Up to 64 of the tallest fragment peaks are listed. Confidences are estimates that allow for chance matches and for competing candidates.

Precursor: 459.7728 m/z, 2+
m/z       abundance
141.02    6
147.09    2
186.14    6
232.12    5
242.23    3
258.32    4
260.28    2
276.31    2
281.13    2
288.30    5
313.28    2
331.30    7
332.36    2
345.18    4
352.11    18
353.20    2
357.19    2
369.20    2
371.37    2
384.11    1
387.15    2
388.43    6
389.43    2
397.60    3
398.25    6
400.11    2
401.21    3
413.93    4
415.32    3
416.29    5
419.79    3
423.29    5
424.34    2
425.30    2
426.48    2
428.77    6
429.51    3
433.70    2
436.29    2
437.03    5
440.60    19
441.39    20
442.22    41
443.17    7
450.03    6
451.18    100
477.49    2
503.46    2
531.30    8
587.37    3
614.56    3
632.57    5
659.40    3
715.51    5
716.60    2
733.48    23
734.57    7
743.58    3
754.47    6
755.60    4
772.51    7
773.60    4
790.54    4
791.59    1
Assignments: prec-H2O^2 451.18; y6 733.48; b4 531.30; b6 772.51; y6+i 734.57; b1 186.14; y3 388.43; b6-H2O 754.47; b3-H2O 398.25; y6-H2O 715.51; b3 416.29; b6+i 773.60; b5 659.40; y2-H2O 242.23; y2 260.28; y1 147.09; y6-H2O+i 716.60; y3+i 389.43
Matches:
* [Carbamidomethyl]-KTEDKIK: very likely, 85%
PTMs: carbamidomethylation on the N-terminus | Calculated mass: 917.5182 Da | Bond coverage: 5 of 6 | Observed mass: 917.531 Da | Residues whose order the peaks leave open: T2-E3

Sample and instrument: The sample is from Mus musculus. Experimental condition: run type: fraction series; material: bone marrow-derived macrophage conditioned medium; medium: serum-free medium; time: 24 hours culture; extract: SDS-PAGE gel slices, in-gel trypsin digest. Protease: trypsin. Measured on LTQ Orbitrap. Low-resolution MS/MS; allow 0.5 m/z on fragment masses.